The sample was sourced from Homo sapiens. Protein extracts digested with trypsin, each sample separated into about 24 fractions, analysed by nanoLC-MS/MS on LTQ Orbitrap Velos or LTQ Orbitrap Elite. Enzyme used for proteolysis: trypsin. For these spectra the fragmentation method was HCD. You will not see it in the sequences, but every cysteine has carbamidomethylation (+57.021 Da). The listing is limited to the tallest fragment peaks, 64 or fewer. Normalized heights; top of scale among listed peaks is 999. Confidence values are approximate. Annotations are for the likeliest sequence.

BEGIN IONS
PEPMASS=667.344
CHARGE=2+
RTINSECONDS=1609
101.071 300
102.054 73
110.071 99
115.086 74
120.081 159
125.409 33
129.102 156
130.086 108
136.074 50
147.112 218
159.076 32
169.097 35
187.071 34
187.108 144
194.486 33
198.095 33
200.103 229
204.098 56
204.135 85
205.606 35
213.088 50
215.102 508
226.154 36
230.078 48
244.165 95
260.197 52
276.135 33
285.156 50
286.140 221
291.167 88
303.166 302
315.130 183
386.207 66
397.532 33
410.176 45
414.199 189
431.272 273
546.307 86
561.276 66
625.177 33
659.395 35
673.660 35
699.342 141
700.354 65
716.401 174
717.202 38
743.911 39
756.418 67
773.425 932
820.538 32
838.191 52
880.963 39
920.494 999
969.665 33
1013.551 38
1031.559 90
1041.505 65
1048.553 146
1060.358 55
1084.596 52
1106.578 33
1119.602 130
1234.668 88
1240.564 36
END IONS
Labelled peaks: {"y(1)": 147.11, "y(3)": 431.27, "y(4)": 546.31, "y(5)": 659.40, "y(6)": 716.40, "y(7)": 773.43, "y(8)": 920.49, "y(9)": 1048.55, "y(10)": 1119.60, "b(2)": 215.10, "b(3)": 286.14, "b(4)": 414.20, "b(5)": 561.28, "y(1)-18": 129.10, "y(1)-17": 130.09, "a(2)": 187.11, "int. DA-28": 159.08, "int. DA": 187.07, "int. AQ": 200.10, "int. QF": 276.14, "int. DAQ": 315.13, "Q immonium": 101.07, "F immonium": 120.08}
Proposed peptide: VDAQFGGIDQRK (prob. 99%)
PTMs: none
Elemental formula: C57H92N18O19
Explained intensity: 68%
Bonds covered: 9 of 11
Protein's organism: Homo sapiens